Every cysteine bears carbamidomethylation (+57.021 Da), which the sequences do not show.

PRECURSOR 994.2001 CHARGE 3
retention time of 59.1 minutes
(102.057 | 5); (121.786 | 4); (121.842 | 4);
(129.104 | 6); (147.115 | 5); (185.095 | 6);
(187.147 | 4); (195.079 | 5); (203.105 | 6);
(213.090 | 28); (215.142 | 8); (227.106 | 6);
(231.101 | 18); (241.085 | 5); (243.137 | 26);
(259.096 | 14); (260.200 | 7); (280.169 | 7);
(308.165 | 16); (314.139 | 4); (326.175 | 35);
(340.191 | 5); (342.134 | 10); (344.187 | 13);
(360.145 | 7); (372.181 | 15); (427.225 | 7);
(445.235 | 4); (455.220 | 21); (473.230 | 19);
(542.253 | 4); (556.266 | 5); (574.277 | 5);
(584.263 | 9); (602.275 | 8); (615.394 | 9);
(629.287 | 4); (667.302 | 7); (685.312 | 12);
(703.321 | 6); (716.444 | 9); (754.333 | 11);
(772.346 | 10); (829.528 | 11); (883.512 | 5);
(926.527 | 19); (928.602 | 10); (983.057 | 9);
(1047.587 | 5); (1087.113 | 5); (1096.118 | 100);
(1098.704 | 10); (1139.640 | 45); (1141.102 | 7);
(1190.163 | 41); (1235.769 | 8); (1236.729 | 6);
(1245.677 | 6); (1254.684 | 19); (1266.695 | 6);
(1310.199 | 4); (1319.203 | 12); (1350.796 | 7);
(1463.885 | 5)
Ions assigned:
y1+ +K 147.115
y2+ +L 260.200
y3++ +L 187.147
y7+ 615.394
y8+ +T 716.444
y9+ +L 829.528
y10+ +V 928.602
y12+ +GI 1098.704
y13+ +H 1235.769
y14+ +D 1350.796
y15+ +I 1463.885
y19++ 926.527
y21++ +EI 1047.587
y22++ +P 1096.118
y23++ +S 1139.640
y24++ +T 1190.163
y25++ +E 1254.684
y26++ +E 1319.203
b2+ +ET 231.101
b3+ +L 344.187
b4+ +E 473.230
b5+ +E 602.275
b6+ +T 703.321
y1-H2O+ 129.104
y22-H2O++ 1087.113
y25-H2O++ 1245.677
y26-H2O++ 1310.199
b2-H2O+ 213.090
b3-H2O+ 326.175
b4-H2O+ 455.220
b5-H2O+ 584.263
b6-H2O+ 685.312
b7-H2O+ 772.346
a1+ 102.057
a2+ 203.105
a4+ 445.235
a5+ 574.277
int. SP 185.095
int. TL 215.142
int. PE 227.106
int. EE-H2O 241.085
int. LE 243.137
int. EE 259.096
int. SPE 314.139
int. PEI 340.191
int. EET-H2O 342.134
int. EET 360.145
int. LEE 372.181
int. SPEI 427.225
int. PEISSD 629.287
Hits:
- ETLEETSPEISSDVIDHGIVLTGGGALLK, secure, 99%
Matched intensity: 87%
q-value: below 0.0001
Protein match: Cell shape-determining protein MreB (mreB, A0A2R8A132)
Protein's organism: Carnobacterium divergens

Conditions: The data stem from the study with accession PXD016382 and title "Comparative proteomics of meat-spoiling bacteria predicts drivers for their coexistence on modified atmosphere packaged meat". Conditions of this sample: material: bacterial cells; medium: meat simulation medium; time: exponential growth phase. The proteins had been digested by trypsin. Mass spectrometer Q Exactive HF-X, fragmentation HCD.